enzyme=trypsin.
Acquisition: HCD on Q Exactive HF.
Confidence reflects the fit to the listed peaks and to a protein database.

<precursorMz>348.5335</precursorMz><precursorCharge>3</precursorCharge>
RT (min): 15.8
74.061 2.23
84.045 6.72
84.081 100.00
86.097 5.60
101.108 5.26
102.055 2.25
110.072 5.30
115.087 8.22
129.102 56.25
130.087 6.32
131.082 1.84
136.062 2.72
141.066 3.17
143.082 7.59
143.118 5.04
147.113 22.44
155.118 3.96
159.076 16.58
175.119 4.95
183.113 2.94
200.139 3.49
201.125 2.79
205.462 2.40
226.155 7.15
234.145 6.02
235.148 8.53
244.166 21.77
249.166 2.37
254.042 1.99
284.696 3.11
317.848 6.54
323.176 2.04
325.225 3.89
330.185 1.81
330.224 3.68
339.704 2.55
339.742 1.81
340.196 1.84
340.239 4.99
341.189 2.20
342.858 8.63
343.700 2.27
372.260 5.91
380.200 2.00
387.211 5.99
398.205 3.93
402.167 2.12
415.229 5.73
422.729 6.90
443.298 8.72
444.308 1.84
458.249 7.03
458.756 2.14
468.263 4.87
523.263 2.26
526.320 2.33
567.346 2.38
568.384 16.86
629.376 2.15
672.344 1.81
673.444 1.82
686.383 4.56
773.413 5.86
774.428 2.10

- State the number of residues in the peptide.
  It has 10 residues.

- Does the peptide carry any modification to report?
  Yes, specifically carbamidomethylation on E6.

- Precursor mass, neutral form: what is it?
  Neutral mass: 1042.579 Da; formula: (m/z − 1.00728) × 3.

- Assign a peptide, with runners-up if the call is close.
  KAASGE[Carbamidomethyl]AKPK (fairly confident)

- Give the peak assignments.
  84.08 = imm K-NH3, 129.10 = y1-H2O, 147.11 = y1, 244.17 = y2, 443.30 = y4, 342.86 = precursor-NH3^3, 226.16 = y2-H2O, 458.25 = y9^2, 422.73 = y8^2, 130.09 = y1-NH3, 387.21 = y7^2, 372.26 = y3, 773.41 = y7, 415.23 = b5, 101.11 = a1, 686.38 = y6, 398.21 = b5-NH3, 200.14 = b2, 183.11 = b2-NH3, 74.06 = y1^2, 340.20 = b4-H2O